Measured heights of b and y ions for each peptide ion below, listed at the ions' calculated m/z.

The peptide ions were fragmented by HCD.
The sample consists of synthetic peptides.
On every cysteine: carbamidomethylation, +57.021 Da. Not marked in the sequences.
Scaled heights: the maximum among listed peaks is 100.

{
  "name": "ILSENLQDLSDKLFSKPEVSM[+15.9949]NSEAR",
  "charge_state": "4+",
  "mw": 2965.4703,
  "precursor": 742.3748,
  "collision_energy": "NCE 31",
  "ions": [[175.119, 16, "y(1)"], [227.175, 100, "b(2)"], [246.156, 29, "y(2)"], [314.207, 12, "b(3)"], [375.199, 3, "y(3)"], [443.250, 2, "b(4)"], [462.231, 5, "y(4)"], [557.293, 9, "b(5)"], [568.256, 54, "y(10)++"], [576.274, 8, "y(5)"], [580.298, 4, "y(15)+++"], [611.332, 2, "b(16)+++"], [632.304, 12, "y(11)++"], [647.651, 4, "y(17)+++"], [675.820, 8, "y(12)++"], [685.346, 10, "y(18)+++"], [723.309, 5, "y(6)"], [723.688, 7, "y(19)+++"], [749.354, 13, "y(13)++"], [766.374, 15, "y(20)+++"], [804.069, 10, "y(21)+++"], [805.896, 11, "y(14)++"], [810.341, 20, "y(7)"], [842.083, 19, "y(22)+++"], [852.446, 4, "b(15)++"], [869.943, 10, "y(15)++"], [885.097, 9, "y(23)+++"], [909.409, 18, "y(8)"], [913.463, 5, "b(8)"], [914.108, 60, "y(24)+++"], [927.457, 6, "y(16)++"], [931.460, 7, "b(25)+++"], [951.803, 9, "y(25)+++"], [970.973, 14, "y(17)++"], [1027.515, 14, "y(18)++"], [1038.452, 5, "y(9)"], [1085.028, 21, "y(19)++"], [1135.505, 51, "y(10)"], [1149.057, 15, "y(20)++"], [1205.600, 5, "y(21)++"], [1262.621, 4, "y(22)++"], [1263.600, 5, "y(11)"], [1350.632, 5, "y(12)"], [1497.700, 4, "y(13)"]]
}

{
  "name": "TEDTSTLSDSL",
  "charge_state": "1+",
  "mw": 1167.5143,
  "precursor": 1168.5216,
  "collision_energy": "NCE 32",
  "ions": [[219.134, 18, "y(2)"], [231.098, 52, "b(2)"], [346.124, 100, "b(3)"], [447.172, 83, "b(4)"], [534.204, 25, "b(5)"], [635.252, 18, "b(6)"], [748.336, 17, "b(7)"]]
}

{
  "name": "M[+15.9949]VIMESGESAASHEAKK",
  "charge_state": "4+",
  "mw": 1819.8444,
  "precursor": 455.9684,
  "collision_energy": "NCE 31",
  "ions": [[147.113, 42, "y(1)"], [247.111, 28, "b(2)"], [275.208, 3, "y(2)"], [306.677, 4, "y(5)++"], [346.245, 6, "y(3)"], [350.193, 10, "y(6)++"], [360.195, 91, "b(3)"], [385.711, 40, "y(7)++"], [421.230, 24, "y(8)++"], [464.746, 100, "y(9)++"], [475.287, 16, "y(4)"], [491.236, 27, "b(4)"], [529.267, 15, "y(10)++"], [557.778, 40, "y(11)++"], [601.294, 28, "y(12)++"], [612.346, 10, "y(5)"], [620.278, 18, "b(5)"], [699.378, 24, "y(6)"], [707.310, 4, "b(6)"], [770.416, 29, "y(7)"], [841.453, 4, "y(8)"], [928.485, 6, "y(9)"]]
}

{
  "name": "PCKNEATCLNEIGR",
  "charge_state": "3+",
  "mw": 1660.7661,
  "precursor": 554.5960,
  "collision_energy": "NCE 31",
  "ions": [[175.119, 12, "y(1)"], [232.140, 17, "y(2)"], [258.091, 9, "b(2)"], [294.659, 2, "y(5)++"], [315.139, 4, "b(5)++"], [345.224, 25, "y(3)"], [350.658, 10, "b(6)++"], [351.201, 2, "y(6)++"], [401.182, 12, "b(7)++"], [431.216, 10, "y(7)++"], [474.267, 32, "y(4)"], [481.197, 13, "b(8)++"], [500.229, 4, "b(4)"], [588.310, 100, "y(5)"], [594.760, 3, "b(10)++"], [629.271, 6, "b(5)"], [700.308, 12, "b(6)"], [701.394, 46, "y(6)"], [702.849, 6, "y(12)++"], [782.864, 11, "y(13)++"], [801.356, 6, "b(7)"], [861.425, 29, "y(7)"], [961.387, 5, "b(8)"], [962.472, 18, "y(8)"], [1033.510, 2, "y(9)"], [1074.471, 2, "b(9)"]]
}

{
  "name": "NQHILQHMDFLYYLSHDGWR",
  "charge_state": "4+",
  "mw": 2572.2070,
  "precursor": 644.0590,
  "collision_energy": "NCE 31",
  "ions": [[175.119, 23, "y(1)"], [243.109, 29, "b(2)"], [335.656, 54, "y(5)++"], [367.701, 4, "b(6)++"], [379.172, 36, "y(6)++"], [380.168, 38, "b(3)"], [418.220, 58, "y(3)"], [435.714, 22, "y(7)++"], [436.230, 46, "b(7)++"], [493.252, 20, "b(4)"], [501.751, 11, "b(8)++"], [517.246, 20, "y(8)++"], [533.247, 46, "y(4)"], [559.264, 27, "b(9)++"], [598.778, 26, "y(9)++"], [613.947, 27, "y(14)+++"], [632.798, 52, "b(10)++"], [635.310, 28, "b(15)+++"], [655.320, 16, "y(10)++"], [670.306, 59, "y(5)"], [689.340, 65, "b(11)++"], [694.328, 22, "y(16)+++"], [719.339, 5, "b(17)+++"], [728.854, 22, "y(11)++"], [732.023, 28, "y(17)+++"], [734.394, 37, "b(6)"], [757.338, 100, "y(6)"], [770.872, 43, "b(12)++"], [777.709, 51, "y(18)+++"], [786.367, 50, "y(12)++"], [800.372, 24, "b(19)+++"], [851.888, 25, "y(13)++"], [852.404, 51, "b(13)++"], [870.422, 41, "y(7)"], [920.417, 18, "y(14)++"], [1033.485, 27, "y(8)"], [1040.989, 11, "y(16)++"], [1196.548, 19, "y(9)"]]
}

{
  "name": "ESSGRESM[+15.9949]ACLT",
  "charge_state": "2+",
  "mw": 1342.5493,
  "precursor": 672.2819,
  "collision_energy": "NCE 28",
  "ions": [[120.066, 28, "y(1)"], [217.082, 17, "b(2)"], [233.150, 80, "y(2)"], [393.180, 20, "y(3)"], [440.677, 10, "b(8)++"], [464.217, 8, "y(4)"], [476.195, 25, "b(9)++"], [517.237, 24, "b(5)"], [556.211, 53, "b(10)++"], [612.753, 11, "b(11)++"], [646.279, 17, "b(6)"], [698.285, 5, "y(6)"], [733.311, 17, "b(7)"], [880.346, 38, "b(8)"], [951.384, 79, "b(9)"], [983.428, 6, "y(8)"], [1040.450, 15, "y(9)"], [1111.414, 100, "b(10)"], [1127.482, 19, "y(10)"], [1224.498, 16, "b(11)"]]
}

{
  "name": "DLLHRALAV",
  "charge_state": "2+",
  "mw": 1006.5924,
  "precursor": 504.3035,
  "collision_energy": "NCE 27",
  "ions": [[118.086, 8, "y(1)"], [189.123, 19, "y(2)"], [229.118, 43, "b(2)"], [302.207, 2, "y(3)"], [318.185, 4, "b(5)++"], [333.706, 30, "y(6)++"], [342.202, 6, "b(3)"], [353.703, 28, "b(6)++"], [373.245, 1, "y(4)"], [390.248, 58, "y(7)++"], [410.245, 72, "b(7)++"], [445.764, 100, "b(8)++"], [446.790, 17, "y(8)++"], [479.261, 7, "b(4)"], [529.346, 21, "y(5)"], [635.362, 4, "b(5)"], [666.405, 47, "y(6)"], [706.399, 7, "b(6)"], [779.489, 22, "y(7)"], [819.484, 11, "b(7)"], [890.521, 7, "b(8)"]]
}

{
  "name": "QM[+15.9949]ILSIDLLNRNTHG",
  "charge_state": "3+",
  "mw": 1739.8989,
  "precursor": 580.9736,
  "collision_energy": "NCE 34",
  "ions": [[213.098, 41, "y(2)"], [276.101, 15, "b(2)"], [314.146, 6, "y(3)"], [349.670, 4, "y(6)++"], [389.185, 5, "b(3)"], [406.212, 9, "y(7)++"], [428.189, 3, "y(4)"], [462.754, 43, "y(8)++"], [520.268, 24, "y(9)++"], [576.810, 27, "y(10)++"], [589.301, 3, "b(5)"], [620.326, 100, "y(11)++"], [676.868, 65, "y(12)++"], [698.333, 28, "y(6)"], [702.385, 6, "b(6)"], [733.410, 43, "y(13)++"], [811.417, 25, "y(7)"], [924.501, 12, "y(8)"], [1039.528, 27, "y(9)"], [1152.612, 7, "y(10)"], [1239.644, 9, "y(11)"]]
}

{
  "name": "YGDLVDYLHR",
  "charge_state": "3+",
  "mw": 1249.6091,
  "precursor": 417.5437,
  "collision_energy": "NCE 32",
  "ions": [[156.593, 4, "y(2)++"], [175.119, 40, "y(1)"], [213.135, 2, "y(3)++"], [221.092, 10, "b(2)"], [294.666, 8, "y(4)++"], [312.178, 41, "y(2)"], [336.119, 29, "b(3)"], [352.180, 8, "y(5)++"], [401.714, 10, "y(6)++"], [425.262, 35, "y(3)"], [449.203, 4, "b(4)"], [458.256, 4, "y(7)++"], [515.769, 1, "y(8)++"], [544.280, 2, "y(9)++"], [548.271, 1, "b(5)"], [588.325, 58, "y(4)"], [663.298, 2, "b(6)"], [703.352, 100, "y(5)"], [802.421, 39, "y(6)"], [915.505, 3, "y(7)"]]
}

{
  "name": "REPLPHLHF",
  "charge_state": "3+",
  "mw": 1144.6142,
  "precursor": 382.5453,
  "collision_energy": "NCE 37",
  "ions": [[166.086, 14, "y(1)"], [248.648, 1, "b(4)++"], [277.148, 3, "y(4)++"], [286.151, 100, "b(2)"], [297.174, 1, "b(5)++"], [303.145, 43, "y(2)"], [325.674, 2, "y(5)++"], [365.703, 4, "b(6)++"], [382.216, 3, "y(6)++"], [383.204, 33, "b(3)"], [416.229, 8, "y(3)"], [496.288, 41, "b(4)"], [553.288, 6, "y(4)"], [593.341, 4, "b(5)"], [650.341, 4, "y(5)"], [730.399, 5, "b(6)"], [843.484, 2, "b(7)"]]
}

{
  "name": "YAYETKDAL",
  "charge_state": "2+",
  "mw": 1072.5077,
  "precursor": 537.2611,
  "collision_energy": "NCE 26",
  "ions": [[132.102, 10, "y(1)"], [203.139, 3, "y(2)"], [235.108, 61, "b(2)"], [398.171, 7, "b(3)"], [420.211, 22, "y(7)++"], [436.195, 2, "b(7)++"], [446.261, 8, "y(4)"], [455.729, 1, "y(8)++"], [471.714, 3, "b(8)++"], [527.214, 3, "b(4)"], [547.309, 35, "y(5)"], [628.261, 1, "b(5)"], [676.351, 32, "y(6)"], [756.356, 1, "b(6)"], [839.415, 100, "y(7)"], [871.383, 5, "b(7)"], [910.452, 27, "y(8)"], [942.420, 12, "b(8)"]]
}

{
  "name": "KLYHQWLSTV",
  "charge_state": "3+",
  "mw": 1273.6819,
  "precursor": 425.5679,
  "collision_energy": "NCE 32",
  "ions": [[110.071, 44, "imm H"], [118.086, 100, "y(1)"], [219.134, 24, "y(2)"], [242.186, 5, "b(2)"], [271.658, 9, "b(4)++"], [335.687, 18, "b(5)++"], [428.727, 45, "b(6)++"], [485.269, 18, "b(7)++"], [528.785, 6, "b(8)++"], [542.309, 30, "b(4)"], [670.367, 45, "b(5)"], [856.446, 24, "b(6)"], [969.531, 6, "b(7)"]]
}